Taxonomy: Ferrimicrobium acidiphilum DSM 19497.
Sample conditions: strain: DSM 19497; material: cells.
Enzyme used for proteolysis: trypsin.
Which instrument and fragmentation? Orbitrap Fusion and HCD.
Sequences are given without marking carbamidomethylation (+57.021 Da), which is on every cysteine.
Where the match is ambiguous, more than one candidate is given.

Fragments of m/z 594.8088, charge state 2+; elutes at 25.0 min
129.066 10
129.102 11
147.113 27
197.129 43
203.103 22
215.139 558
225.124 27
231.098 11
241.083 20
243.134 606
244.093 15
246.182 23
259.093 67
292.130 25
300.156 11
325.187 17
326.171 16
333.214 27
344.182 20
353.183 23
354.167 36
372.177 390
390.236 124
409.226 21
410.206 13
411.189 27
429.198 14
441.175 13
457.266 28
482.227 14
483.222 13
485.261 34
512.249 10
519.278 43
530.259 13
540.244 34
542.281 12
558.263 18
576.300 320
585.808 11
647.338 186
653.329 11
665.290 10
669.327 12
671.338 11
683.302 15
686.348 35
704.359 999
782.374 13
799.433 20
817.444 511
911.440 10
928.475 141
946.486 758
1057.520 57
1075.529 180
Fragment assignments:
* 147.11 = y1
* 246.18 = y2
* 333.21 = y3
* 390.24 = y4
* 519.28 = y5
* 576.30 = y6
* 647.34 = y7
* 704.36 = y8
* 817.44 = y9
* 409.23 = y9²⁺
* 946.49 = y10
* 1075.53 = y11
* 243.13 = b2
* 372.18 = b3
* 485.26 = b4
* 542.28 = b5
* 129.10 = y1-H2O
* 686.35 = y8-H2O
* 799.43 = y9-H2O
* 928.48 = y10-H2O
* 1057.52 = y11-H2O
* 225.12 = b2-H2O
* 354.17 = b3-H2O
* 215.14 = a2
* 344.18 = a3
* 457.27 = a4
* 585.81 = p-H2O²⁺
* 129.07 = int. GA
* 231.10 = int. EE-CO
* 241.08 = int. EE-H2O
* 244.09 = int. GEG
* 259.09 = int. EE
* 300.16 = int. ELG
* 429.20 = int. EELG
Putative peptide: LEELGAGEGSVK (confidence 0.99)
Modifications: none | Formula: C50H85N13O20 | Monoisotopic mass: 1187.6034 Da | Error: -0.3 ppm | Share of listed intensity explained: 93% | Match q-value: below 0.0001 | Protein: Leucine--tRNA ligase (leuS, A0A0D8FV22) | Neutral mass: 1187.603 Da | Residues the ladder does not order: none